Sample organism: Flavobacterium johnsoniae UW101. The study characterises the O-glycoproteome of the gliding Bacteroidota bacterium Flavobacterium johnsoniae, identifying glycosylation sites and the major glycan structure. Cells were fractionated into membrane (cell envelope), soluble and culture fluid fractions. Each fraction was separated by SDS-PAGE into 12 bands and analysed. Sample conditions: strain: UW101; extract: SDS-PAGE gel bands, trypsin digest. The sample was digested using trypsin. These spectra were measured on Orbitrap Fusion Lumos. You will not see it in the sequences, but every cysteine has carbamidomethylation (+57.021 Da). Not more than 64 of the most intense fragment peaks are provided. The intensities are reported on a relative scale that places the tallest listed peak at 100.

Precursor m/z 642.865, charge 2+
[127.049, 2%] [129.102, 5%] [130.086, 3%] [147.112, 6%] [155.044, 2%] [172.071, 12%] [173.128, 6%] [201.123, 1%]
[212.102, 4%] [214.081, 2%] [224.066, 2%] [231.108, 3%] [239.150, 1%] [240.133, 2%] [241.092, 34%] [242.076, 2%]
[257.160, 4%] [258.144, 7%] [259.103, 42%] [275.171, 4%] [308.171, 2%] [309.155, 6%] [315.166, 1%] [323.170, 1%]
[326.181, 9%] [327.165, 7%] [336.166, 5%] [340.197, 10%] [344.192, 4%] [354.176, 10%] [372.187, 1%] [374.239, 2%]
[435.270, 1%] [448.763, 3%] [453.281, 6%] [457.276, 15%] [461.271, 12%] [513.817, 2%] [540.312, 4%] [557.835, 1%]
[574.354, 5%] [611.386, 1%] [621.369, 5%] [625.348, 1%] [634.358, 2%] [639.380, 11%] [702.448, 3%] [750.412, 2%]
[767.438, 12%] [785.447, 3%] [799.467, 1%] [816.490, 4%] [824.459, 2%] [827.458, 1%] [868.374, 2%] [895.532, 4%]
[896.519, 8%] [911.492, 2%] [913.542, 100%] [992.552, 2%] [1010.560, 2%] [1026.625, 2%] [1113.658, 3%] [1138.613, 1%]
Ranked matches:
1. GNSIPNKISVQK | 0.99
PTMs: none; Chemical formula: C55H97N17O18; Bond coverage: 10 of 11; Protein: AAA ATPase (Fjoh_4877, A5FA88); Species: Flavobacterium johnsoniae
Peak annotations: 147.112 (y1) | 275.171 (y2) | 374.239 (y3) | 461.271 (y4) | 574.354 (y5) | 702.448 (y6) | 816.490 (y7) | 913.542 (y8) | 457.276 (y8²⁺) | 1026.625 (y9) | 513.817 (y9²⁺) | 1113.658 (y10) | 172.071 (b2) | 259.103 (b3) | 372.187 (b4) | 824.459 (b8) | 911.492 (b9) | 1010.560 (b10) | 1138.613 (b11) | 129.102 (y1-H2O) | 130.086 (y1-NH3) | 257.160 (y2-H2O) | 258.144 (y2-NH3) | 799.467 (y7-NH3) | 895.532 (y8-H2O) | 896.519 (y8-NH3) | 448.763 (y8-NH3²⁺) | 155.044 (b2-NH3) | 241.092 (b3-H2O) | 242.076 (b3-NH3) | 354.176 (b4-H2O) | 992.552 (b10-H2O) | 231.108 (a3) | 344.192 (a4) | 634.358 (p-NH3²⁺) | 173.128 (int SI-CO) | 201.123 (int SI) | 212.102 (int PN) | 315.166 (int NSI) | 340.197 (int PNK) | 453.281 (int IPNK) | 540.312 (int PNKIS) | 639.380 (int PNKISV)